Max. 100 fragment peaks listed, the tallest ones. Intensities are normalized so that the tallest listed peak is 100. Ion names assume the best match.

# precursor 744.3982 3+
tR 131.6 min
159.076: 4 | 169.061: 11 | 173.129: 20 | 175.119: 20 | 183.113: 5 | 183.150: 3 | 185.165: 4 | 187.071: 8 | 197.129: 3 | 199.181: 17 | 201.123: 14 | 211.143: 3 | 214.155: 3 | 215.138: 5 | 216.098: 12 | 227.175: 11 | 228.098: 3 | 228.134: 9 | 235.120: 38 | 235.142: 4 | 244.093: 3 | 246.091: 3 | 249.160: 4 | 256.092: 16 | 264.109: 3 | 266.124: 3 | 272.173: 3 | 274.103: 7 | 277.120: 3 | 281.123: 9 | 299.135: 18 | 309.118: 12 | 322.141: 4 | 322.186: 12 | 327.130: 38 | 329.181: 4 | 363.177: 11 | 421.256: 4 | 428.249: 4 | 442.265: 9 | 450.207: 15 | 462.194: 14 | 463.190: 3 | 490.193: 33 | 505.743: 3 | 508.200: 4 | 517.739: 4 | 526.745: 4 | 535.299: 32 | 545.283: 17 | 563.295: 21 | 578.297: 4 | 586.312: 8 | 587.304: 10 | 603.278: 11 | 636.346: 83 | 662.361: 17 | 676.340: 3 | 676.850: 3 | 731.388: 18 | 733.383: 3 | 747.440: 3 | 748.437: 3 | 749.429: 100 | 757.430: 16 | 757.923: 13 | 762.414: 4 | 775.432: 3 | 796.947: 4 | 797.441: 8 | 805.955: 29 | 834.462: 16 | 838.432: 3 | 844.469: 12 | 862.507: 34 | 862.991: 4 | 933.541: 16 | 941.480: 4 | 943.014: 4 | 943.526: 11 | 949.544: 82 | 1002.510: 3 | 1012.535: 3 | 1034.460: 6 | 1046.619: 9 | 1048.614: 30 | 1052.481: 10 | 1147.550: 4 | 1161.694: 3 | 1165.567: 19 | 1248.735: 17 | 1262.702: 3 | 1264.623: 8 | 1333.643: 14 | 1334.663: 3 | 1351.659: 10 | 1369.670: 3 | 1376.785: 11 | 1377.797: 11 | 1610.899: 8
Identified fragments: 175.119: y(1) +R, 322.186: y(2) +F, 421.256: y(3) +V, 535.299: y(4) +N, 636.346: y(5) +T, 749.429: y(6) +I, 862.507: y(7) +I, 949.544: y(8) +S, 1048.614: y(9) +V, 1161.694: y(10) +L, 1248.735: y(11) +S, 1376.785: y(12) +Q, 757.430: y(13)^2 +H, 1610.899: y(14) +P, 805.955: y(14)^2, 187.071: b(2) +EG, 274.103: b(3) +S, 508.200: b(5) +AY, 1369.670: b(13), 796.947: y(14)-H2O^2, 797.441: y(14)-NH3^2, 169.061: b(2)-H2O, 256.092: b(3)-H2O, 327.130: b(4)-H2O, 490.193: b(5)-H2O, 603.278: b(6)-H2O, 1052.481: b(10)-H2O, 526.745: b(10)-H2O^2, 1165.567: b(11)-H2O, 1264.623: b(12)-H2O, 1351.659: b(13)-H2O, 676.340: b(13)-H2O^2, 159.076: a(2), 173.129: int. SL-CO, 183.113: int. SL-H2O, 183.150: int. IP-CO, 197.129: int. IT-H2O, 199.181: int. II-CO, 201.123: int. SL, 211.143: int. IP, 215.138: int. IT, 216.098: int. QS, 227.175: int. II, 235.120: int. PH, 266.124: int. HQ, 322.141: int. SAY, 329.181: int. QSL, 363.177: int. PHQ, 428.249: int. QSLV, 442.265: int. IITN, 450.207: int. PHQS, 563.295: int. PHQSL, 662.361: int. PHQSLV, 1377.797: y(12) iso1
Proposed sequence: EGSAYIPHQSLVSIITNVFR (very high)
Mods: none | Formula: C101H159N27O30 | Calculated monoisotopic mass: 2230.1746 Da | Mass error: -0.8 ppm | Bond coverage: 17 of 19 | Residues the ladder does not order: E1-G2, A4-Y5

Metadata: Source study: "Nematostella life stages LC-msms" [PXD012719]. Derived from Nematostella vectensis. The peptides come from proteins digested with trypsin. The measurements used Q Exactive as the mass spectrometer and HCD for fragmentation.